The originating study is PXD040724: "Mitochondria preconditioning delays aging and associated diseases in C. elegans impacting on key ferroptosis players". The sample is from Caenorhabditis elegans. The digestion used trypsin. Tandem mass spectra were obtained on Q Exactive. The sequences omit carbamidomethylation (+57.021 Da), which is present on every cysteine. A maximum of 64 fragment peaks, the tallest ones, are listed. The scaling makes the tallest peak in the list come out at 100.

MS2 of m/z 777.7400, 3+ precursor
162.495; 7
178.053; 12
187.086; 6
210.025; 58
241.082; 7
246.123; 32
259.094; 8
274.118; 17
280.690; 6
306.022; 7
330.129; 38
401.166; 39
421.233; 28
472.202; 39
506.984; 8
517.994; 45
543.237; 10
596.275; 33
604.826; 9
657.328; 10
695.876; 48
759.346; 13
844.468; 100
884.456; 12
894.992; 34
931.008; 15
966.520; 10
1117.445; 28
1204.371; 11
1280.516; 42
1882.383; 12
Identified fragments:
- 241.082: b2-H2O
- 259.094: b2
- 330.129: b3
- 401.166: b4
- 472.202: b5
- 543.237: b6
- 695.876: y14²⁺
- 844.468: y17²⁺
- 894.992: y18²⁺
Peptide candidates:
  [Acetyl]-TDAAAATPTVPPPAASSANPAVRR (prob. 90%)
Molecular formula: C99H163N31O34
Bond coverage: 7 of 23
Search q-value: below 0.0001
From protein: Staphylococcal nuclease domain-containing protein 1 (tsn-1, Q19328)
Observed mass: 2330.198 Da
Order not shown by the fragments: T1-D2, P8-V10, P11-R24